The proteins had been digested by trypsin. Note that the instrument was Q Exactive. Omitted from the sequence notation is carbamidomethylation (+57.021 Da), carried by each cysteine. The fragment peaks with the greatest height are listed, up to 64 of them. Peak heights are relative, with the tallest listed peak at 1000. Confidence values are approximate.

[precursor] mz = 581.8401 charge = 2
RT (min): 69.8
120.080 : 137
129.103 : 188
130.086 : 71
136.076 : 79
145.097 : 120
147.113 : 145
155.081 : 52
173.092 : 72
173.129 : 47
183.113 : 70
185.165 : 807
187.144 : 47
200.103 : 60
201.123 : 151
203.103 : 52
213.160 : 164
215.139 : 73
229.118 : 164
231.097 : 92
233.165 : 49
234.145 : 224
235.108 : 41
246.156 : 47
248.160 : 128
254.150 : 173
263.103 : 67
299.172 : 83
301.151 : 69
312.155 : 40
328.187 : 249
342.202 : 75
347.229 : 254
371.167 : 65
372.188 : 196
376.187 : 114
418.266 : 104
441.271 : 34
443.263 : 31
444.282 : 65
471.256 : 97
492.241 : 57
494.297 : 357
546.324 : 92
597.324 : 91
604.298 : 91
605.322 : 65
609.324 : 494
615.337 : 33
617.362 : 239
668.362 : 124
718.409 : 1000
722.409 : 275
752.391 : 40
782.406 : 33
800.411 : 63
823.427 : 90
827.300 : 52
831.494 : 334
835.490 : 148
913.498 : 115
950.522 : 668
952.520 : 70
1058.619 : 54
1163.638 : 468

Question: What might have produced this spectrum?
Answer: VIDLLN[Deamidated]FISK
Reliability: near certain

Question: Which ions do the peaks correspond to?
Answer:
y1 +K	147.113
y2 +S	234.145
y3 +I	347.229
y4 +F	494.297
y5 +N[Deamidated]	609.324
y6 +L	722.409
y7 +L	835.490
y8 +D	950.522
b2 +VI	213.160
b3 +D	328.187
b4 +L	441.271
y1-H2O	129.103
y1-NH3	130.086
a2	185.165
int. IS-CO	173.129
int. IS-H2O	183.113
int. IS	201.123
int. ID	229.118
int. N[Deamidated]F-CO	235.108
int. N[Deamidated]F	263.103
int. IDL	342.202
int. LN[Deamidated]F	376.187
imm. F	120.080

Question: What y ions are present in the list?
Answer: y1, y2, y3, y4, y5, y6, y7 and y8.